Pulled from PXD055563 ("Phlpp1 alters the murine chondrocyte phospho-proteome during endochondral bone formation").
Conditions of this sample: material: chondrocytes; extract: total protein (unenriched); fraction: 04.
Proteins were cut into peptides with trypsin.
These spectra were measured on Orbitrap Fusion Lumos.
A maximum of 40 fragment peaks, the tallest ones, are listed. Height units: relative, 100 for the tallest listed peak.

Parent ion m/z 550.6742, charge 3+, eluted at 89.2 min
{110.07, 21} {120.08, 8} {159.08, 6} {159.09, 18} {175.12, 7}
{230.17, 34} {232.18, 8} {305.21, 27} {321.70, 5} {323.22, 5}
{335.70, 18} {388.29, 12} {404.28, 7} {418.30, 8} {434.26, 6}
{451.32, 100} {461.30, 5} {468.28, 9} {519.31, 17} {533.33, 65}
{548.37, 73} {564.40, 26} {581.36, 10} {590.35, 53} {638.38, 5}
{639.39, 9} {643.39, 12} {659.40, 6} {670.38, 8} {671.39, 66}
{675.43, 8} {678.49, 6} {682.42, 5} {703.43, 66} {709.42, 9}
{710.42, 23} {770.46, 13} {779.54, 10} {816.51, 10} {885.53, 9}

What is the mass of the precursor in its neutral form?
1649.001 Da, which is the difference m/z − 1.00728 multiplied by 3.

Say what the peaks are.
451.32 y1 | 548.37 y2 | 404.28 b1 | 519.31 b2 | 590.35 b3 | 703.43 b4 | 816.51 b5 | 659.40 y3-NH3 | 885.53 b6-H2O | 675.43 a4 | 159.08 SA internal | 305.21 whole tag

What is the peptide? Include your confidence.
[+304.2071]-VDALLSAQPK[+304.2071]
Confidence: almost certain, 99%
Alternatives: none in contention

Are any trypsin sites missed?
Zero.

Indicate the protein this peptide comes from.
UDP-glucose:glycoprotein glucosyltransferase 1 (Uggt1, Q6P5E4), residues 950 to 959.

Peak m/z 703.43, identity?
m/z 703.43 is labelled b4, which refers to the first 4 residues (VDAL), charge 1+.